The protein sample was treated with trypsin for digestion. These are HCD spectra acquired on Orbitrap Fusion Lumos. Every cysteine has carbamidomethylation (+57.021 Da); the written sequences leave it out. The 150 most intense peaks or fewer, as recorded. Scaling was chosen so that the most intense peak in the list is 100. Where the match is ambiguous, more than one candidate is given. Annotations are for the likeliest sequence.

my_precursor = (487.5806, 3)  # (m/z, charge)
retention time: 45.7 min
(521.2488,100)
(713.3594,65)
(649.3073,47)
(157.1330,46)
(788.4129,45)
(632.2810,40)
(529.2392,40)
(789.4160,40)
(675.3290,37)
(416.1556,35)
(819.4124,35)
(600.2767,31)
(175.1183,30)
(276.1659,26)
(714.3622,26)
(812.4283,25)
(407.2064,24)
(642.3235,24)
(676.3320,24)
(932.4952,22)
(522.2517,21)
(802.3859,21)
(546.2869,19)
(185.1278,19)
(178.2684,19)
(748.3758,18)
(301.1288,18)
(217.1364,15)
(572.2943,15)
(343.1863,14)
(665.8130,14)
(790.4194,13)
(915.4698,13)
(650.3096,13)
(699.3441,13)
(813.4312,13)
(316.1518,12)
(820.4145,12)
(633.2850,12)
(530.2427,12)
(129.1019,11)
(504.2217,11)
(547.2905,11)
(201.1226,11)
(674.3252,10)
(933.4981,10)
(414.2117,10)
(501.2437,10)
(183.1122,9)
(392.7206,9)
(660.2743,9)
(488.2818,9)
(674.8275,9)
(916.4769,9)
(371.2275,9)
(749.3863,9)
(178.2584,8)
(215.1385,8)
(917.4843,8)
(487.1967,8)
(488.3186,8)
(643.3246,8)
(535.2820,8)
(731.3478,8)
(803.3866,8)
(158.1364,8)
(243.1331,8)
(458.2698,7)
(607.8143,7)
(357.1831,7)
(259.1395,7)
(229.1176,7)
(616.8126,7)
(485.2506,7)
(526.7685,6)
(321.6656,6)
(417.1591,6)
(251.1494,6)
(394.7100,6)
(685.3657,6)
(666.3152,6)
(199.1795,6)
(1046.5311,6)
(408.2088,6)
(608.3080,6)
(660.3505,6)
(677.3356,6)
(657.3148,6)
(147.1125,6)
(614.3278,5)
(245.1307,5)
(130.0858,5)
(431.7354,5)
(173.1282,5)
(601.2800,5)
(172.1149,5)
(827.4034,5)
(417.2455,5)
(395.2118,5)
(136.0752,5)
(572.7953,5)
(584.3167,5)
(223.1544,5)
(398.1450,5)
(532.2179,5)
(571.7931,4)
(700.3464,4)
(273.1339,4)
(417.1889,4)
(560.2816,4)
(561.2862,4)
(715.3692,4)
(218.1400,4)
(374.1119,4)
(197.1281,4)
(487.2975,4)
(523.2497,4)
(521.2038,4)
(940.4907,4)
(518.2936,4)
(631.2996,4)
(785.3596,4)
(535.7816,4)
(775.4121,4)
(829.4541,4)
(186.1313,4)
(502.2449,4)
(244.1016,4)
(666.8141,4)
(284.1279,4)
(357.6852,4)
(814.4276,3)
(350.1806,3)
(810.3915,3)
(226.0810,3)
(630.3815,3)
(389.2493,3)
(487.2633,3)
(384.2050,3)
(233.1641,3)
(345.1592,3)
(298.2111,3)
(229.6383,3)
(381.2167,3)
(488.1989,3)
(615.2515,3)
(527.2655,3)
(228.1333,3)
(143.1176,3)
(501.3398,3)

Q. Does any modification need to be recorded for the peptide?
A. No, none.

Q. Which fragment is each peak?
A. 136.0752 Y immonium | 175.1183 y1 | 201.1226 a2 | 223.1544 internal HI-CO | 228.1333 internal VQ | 229.1176 b2 | 251.1494 internal HI | 259.1395 y2-NH3 | 273.1339 internal YH-CO | 276.1659 y2 | 301.1288 internal YH | 316.1518 y5-H2O^2 | 321.6656 b5^2 | 357.1831 b6^2 | 357.6852 b6^2+i | 407.2064 y3 | 408.2088 y3+i | 414.2117 internal YHI | 416.1556 internal DYH | 417.1591 internal DYH+i | 485.2506 internal YHIA | 501.2437 a4 | 502.2449 a4+i | 504.2217 y4-NH3 | 521.2488 y4 | 522.2517 y4+i | 526.7685 y9-NH3^2 | 527.2655 y9-NH3^2+i | 529.2392 b4 | 530.2427 b4+i | 535.2820 y9^2 | 535.7816 y9^2+i | 614.3278 a5 | 616.8126 y10^2 | 631.2996 y5-H2O | 632.2810 y5-NH3 | 633.2850 y5-NH3+i | 642.3235 b5 | 643.3246 b5+i | 649.3073 y5 | 650.3096 y5+i | 665.8130 y11-NH3^2 | 666.3152 y11-NH3^2+i | 666.8141 y11-NH3^2+2i | 674.3252 y11^2 | 674.8275 y11^2+i | 685.3657 a6 | 713.3594 b6 | 714.3622 b6+i | 715.3692 b6+2i | 731.3478 y6-NH3 | 748.3758 y6 | 802.3859 y7-NH3 | 803.3866 y7-NH3+i | 812.4283 b7 | 813.4312 b7+i | 814.4276 b7+2i | 819.4124 y7 | 820.4145 y7+i | 915.4698 y8-NH3 | 916.4769 y8-NH3+i | 917.4843 y8-NH3+2i | 932.4952 y8 | 933.4981 y8+i | 940.4907 b8

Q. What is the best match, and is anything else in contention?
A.
1) LDYHIAVQNMTR | 99%
Probably mixed in: ALLEEIER, 2+, precursor 486.77. Ions: 185.1278 b2 | 298.2111 b3 | 417.2455 y3 | 546.2869 y4 | 675.3290 y5 | 788.4129 y6